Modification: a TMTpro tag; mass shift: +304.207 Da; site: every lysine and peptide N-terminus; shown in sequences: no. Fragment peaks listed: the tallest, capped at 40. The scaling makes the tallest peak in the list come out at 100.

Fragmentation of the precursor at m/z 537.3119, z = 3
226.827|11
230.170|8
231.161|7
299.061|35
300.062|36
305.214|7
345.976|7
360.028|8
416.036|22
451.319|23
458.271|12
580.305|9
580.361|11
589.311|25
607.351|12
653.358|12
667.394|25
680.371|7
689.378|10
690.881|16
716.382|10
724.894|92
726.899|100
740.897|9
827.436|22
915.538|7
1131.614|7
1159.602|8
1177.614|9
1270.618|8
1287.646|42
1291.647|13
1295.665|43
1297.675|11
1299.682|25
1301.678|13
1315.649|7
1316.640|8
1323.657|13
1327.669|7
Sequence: RYYGVSEK [very strong]
Mass error: +1.1 ppm | Backbone bonds with an ion: 4 of 7 | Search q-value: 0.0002 | Organism: Bdellovibrio bacteriovorus | Neutral mass: 1608.914 Da | Order taken from the database: Y2-V5
Ions assigned: y1 +K = 451.319 | y2 +E = 580.361 | y3 +S = 667.394 | b1++ +R = 231.161 | b7 = 1159.602 | b7++ = 580.305 | b2-NH3 = 607.351 | b4-NH3 = 827.436 | a7 = 1131.614 | cleaved tag = 305.214

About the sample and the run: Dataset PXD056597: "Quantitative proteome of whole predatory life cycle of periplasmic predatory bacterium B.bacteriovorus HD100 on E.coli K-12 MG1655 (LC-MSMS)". The sample under study is from Bdellovibrio bacteriovorus HD100. Cell pellets boiled in SDS/DTT, SP3 cleanup, trypsin digestion, TMTpro 18-plex labelling with pooled reference, high-pH reversed-phase prefractionation into 9 pools, nano-LC C18 DDA on Orbitrap with HCD. Conditions of this sample: strain: HD100 and K-12 MG1655; material: cell pellet; genotype: wild type; medium: Ca/HEPES buffer. The proteins were cleaved with trypsin. Data were collected on Orbitrap Fusion Lumos.